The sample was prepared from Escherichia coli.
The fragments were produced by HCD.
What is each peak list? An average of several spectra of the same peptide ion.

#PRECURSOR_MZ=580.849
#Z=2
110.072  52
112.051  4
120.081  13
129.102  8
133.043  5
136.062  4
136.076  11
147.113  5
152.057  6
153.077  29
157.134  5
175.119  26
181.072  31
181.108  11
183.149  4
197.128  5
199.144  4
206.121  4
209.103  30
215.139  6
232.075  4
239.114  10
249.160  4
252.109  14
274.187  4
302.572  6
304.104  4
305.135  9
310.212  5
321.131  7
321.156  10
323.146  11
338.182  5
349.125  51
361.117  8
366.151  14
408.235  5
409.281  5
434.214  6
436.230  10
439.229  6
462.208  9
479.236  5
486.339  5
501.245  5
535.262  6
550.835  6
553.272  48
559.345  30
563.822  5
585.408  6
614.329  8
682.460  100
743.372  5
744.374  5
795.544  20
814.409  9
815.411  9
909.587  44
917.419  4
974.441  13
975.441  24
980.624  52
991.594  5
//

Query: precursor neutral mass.
1159.683 Da, obtained as 2 × (m/z − 1.00728).

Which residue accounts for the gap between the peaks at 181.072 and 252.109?
Gap: 71.037 | Match: alanine (A) | Residue mass: 71.037

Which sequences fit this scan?
(carb)-HANLPVLVVR (99%)

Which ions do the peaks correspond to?
m/z 110.07: imm. H
m/z 153.08: a1
m/z 175.12: y1
m/z 181.07: b1
m/z 197.13: internal PV
m/z 199.14: internal VV
m/z 252.11: b2
m/z 274.19: y2
m/z 310.21: internal LPV
m/z 338.18: b6++
m/z 349.13: b3-NH3
m/z 366.15: b3
m/z 409.28: internal PVLV
m/z 462.21: b4-NH3
m/z 479.24: b4
m/z 486.34: y4
m/z 585.41: y5
m/z 682.46: y6
m/z 795.54: y7
m/z 909.59: y8
m/z 980.62: y9